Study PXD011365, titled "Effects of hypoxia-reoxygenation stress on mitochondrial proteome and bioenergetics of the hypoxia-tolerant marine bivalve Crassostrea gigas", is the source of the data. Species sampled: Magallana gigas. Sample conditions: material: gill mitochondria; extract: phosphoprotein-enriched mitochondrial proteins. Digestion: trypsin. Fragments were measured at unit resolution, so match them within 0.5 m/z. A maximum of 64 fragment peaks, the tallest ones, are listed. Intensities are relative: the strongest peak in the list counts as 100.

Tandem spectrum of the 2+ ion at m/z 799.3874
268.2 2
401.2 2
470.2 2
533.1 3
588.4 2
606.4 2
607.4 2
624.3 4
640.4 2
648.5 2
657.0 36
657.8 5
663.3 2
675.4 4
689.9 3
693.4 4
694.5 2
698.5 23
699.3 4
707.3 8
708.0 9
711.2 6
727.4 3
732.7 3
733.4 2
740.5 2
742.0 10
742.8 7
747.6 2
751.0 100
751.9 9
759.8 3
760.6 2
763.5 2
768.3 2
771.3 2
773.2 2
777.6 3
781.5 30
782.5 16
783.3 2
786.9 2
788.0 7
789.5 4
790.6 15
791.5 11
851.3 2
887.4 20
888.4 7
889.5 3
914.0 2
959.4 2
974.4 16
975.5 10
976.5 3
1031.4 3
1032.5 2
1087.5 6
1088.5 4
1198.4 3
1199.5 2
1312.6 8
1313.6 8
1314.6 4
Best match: PSTPQLSPQEEQEK
Probability correct: 0.99
Molecular formula: C67H108N18O27
Monoisotopic mass: 1596.7631 Da
Intensity explained: 62%
Cleavages seen: 7 of 13
Residues the ladder does not order: P4-Q5, P8-E10, E11-K14
Fragment annotation:
| m/z | ion |
|---|---|
| 533.1 | y4 |
| 606.4 | b6-H2O |
| 624.3 | b6 |
| 657.0 | y11++ |
| 693.4 | b7-H2O |
| 694.5 | b7-H2O 13C |
| 698.5 | y12-H2O++ |
| 707.3 | y12++ |
| 711.2 | b7 |
| 742.0 | y13-H2O++ |
| 751.0 | y13++ |
| 790.6 | parent-H2O++ |
| 887.4 | y7 |
| 888.4 | y7 13C |
| 974.4 | y8 |
| 975.5 | y8 13C |
| 1087.5 | y9 |
| 1088.5 | y9 13C |
| 1312.6 | y11 |
| 1313.6 | y11 13C |